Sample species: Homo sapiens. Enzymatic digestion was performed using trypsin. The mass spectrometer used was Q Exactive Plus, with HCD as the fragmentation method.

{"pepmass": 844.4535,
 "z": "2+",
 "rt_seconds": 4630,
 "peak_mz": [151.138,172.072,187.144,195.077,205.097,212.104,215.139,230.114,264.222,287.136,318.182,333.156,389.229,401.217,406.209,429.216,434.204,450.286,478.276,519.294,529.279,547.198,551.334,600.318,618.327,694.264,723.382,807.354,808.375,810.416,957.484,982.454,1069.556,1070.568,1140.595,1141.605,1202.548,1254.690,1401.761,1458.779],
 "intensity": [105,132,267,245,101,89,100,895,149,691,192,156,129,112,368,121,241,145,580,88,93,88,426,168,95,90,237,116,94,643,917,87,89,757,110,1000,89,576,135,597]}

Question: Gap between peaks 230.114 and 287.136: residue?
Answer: Gap: 57.022 | Match: glycine (G) | Residue mass: 57.021

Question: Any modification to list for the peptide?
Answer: Yes, the peptide bears a SILAC label on K16.

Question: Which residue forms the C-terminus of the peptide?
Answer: K = lysine.

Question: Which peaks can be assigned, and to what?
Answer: 151.138 is y1; 205.097 is int(GF); 212.104 is b2-H2O; 230.114 is b2; 264.222 is y2; 287.136 is b3; 318.182 is int(GFL); 333.156 is int(QGF); 406.209 is a4; 434.204 is b4; 450.286 is y4; 529.279 is b5-H2O; 551.334 is y5; 600.318 is b6-H2O; 618.327 is b6; 723.382 is y7; 810.416 is y8; 957.484 is y9; 1070.568 is y10; 1141.605 is y11; 1254.690 is y12; 1401.761 is y13; 1458.779 is y14

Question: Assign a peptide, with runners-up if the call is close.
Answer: TQGFLALFSGDTGEIK(+4) (90%)

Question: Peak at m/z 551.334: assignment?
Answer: The identity of the m/z 551.334 peak is y5: the last 5 residues (TGEIK), charge 1+.

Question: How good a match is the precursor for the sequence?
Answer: Theoretical m/z 844.4456; mass error +9.3 ppm.

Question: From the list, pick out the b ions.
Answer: b2, b3, b4 and b6.